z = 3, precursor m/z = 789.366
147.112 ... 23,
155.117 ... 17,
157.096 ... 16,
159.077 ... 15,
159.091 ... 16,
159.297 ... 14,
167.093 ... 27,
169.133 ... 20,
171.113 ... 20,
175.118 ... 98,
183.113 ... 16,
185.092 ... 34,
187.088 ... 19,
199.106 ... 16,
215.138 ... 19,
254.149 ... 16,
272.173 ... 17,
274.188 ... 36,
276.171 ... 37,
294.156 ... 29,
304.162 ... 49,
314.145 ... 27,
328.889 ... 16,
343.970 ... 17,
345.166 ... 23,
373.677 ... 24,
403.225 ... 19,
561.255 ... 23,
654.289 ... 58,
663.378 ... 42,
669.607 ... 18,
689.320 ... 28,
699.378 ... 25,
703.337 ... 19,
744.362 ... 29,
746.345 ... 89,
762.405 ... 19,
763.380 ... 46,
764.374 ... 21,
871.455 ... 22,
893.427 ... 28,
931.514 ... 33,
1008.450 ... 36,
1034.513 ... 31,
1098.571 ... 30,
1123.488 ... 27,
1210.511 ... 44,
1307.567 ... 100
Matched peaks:
175.118 → y1
274.188 → y2
403.225 → y3
663.378 → y5
893.427 → y7
1008.450 → y8
1123.488 → y9
1210.511 → y10
1307.567 → y11
654.289 → y11++
157.096 → b1
304.162 → b2
561.255 → b4
689.320 → b5
746.345 → b6
276.171 → a2
171.113 → int GI
185.092 → int PS
314.145 → int QQG
Ranked matches: {"[+57.0215]-VFEQQGIEAPSDDDDFIEVR": 0.90}
Matched intensity: 56% | Neutral mass: 2365.076 Da | Residues the ladder does not order: E3-Q4, I7-A9, F16-I17

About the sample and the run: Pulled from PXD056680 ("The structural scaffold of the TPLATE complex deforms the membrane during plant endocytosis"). The sample originates from Arabidopsis thaliana. Proteins were subjected to digestion with trypsin.